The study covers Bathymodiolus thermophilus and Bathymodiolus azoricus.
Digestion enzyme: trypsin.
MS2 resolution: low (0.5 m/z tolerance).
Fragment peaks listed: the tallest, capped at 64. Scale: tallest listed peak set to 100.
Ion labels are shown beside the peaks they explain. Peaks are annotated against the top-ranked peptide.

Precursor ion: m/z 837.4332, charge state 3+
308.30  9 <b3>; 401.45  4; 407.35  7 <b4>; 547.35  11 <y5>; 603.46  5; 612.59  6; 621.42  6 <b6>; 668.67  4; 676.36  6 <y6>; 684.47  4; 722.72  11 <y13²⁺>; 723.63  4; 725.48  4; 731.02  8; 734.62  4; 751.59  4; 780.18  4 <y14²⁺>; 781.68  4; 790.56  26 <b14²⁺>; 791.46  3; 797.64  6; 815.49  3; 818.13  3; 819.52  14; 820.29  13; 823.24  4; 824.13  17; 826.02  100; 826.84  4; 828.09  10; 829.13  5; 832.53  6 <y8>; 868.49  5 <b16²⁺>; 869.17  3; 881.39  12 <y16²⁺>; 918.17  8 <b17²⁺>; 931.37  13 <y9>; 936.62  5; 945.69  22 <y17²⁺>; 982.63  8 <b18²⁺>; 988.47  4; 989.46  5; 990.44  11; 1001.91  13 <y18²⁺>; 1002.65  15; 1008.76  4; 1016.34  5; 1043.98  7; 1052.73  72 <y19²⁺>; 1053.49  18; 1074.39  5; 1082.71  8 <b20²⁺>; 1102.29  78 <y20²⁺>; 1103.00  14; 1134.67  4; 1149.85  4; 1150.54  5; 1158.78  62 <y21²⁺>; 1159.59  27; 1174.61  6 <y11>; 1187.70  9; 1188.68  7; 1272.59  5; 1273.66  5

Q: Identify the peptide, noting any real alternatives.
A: GHLVTLEDSDRINEVGVESITAR
Probability: 99%

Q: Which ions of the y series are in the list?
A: y5, y6, y8, y9, y11, y13, y14, y16, y17, y18, y19, y20 and y21.

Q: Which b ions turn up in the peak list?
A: b3, b4, b6, b14, b16, b17, b18 and b20.